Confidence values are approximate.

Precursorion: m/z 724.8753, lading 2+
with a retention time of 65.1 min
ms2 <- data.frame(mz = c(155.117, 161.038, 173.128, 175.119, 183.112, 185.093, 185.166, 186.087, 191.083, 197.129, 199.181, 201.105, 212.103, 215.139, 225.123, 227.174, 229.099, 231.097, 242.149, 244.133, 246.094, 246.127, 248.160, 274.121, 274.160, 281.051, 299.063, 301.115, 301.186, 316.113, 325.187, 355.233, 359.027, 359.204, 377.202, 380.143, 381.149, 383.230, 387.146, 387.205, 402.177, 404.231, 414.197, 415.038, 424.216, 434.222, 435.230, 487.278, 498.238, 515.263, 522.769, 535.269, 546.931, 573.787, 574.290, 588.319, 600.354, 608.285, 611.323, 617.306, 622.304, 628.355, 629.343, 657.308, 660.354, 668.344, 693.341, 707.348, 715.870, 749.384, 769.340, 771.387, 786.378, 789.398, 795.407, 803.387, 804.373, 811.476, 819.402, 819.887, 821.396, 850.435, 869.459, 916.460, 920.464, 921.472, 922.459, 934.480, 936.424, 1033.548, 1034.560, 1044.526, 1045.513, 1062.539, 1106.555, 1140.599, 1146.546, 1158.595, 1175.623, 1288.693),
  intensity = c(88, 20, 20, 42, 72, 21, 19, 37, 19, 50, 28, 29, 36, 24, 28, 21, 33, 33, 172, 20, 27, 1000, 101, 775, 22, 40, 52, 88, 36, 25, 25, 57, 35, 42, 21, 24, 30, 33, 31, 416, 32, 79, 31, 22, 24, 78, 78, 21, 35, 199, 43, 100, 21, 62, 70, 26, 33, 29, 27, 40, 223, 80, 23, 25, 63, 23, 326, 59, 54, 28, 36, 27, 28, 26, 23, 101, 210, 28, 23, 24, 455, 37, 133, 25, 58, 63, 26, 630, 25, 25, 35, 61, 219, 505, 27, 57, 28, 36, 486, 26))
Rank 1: C[Carbamidomethyl]LLQIQASTGETK - 99%
Elemental formula: C60H105N17O22S | Monoisotopic mass: 1447.7341 Da | Error: +1.4 ppm | Bonds covered: 10 of 12 | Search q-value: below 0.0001 | Species: Cricetulus griseus | Neutral mass: 1447.736 Da | Order not shown by the fragments: C1-L2, T12-K13
Fragment annotation: 199.181 = internal LL-CO, 227.174 = internal LL, 231.097 = internal ET, 242.149 = internal LQ, 246.127 = a2, 248.160 = y2, 274.121 = b2, 355.233 = internal LLQ, 377.202 = y3, 387.205 = b3, 434.222 = y4, 498.238 = b4-NH3, 515.263 = b4, 522.769 = y10-H2O^2, 535.269 = y5, 588.319 = y11^2, 611.323 = b5-NH3, 622.304 = y6, 693.341 = y7, 715.870 = precursor-H2O^2, 803.387 = y8-H2O, 804.373 = y8-NH3, 821.396 = y8, 934.480 = y9, 1044.526 = y10-H2O, 1045.513 = y10-NH3, 1062.539 = y10, 1158.595 = y11-NH3, 1175.623 = y11

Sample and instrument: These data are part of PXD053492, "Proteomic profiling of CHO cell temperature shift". The sample analysed here came from Cricetulus griseus. Protease used: trypsin. The measurements used Orbitrap Eclipse as the mass spectrometer and HCD for fragmentation.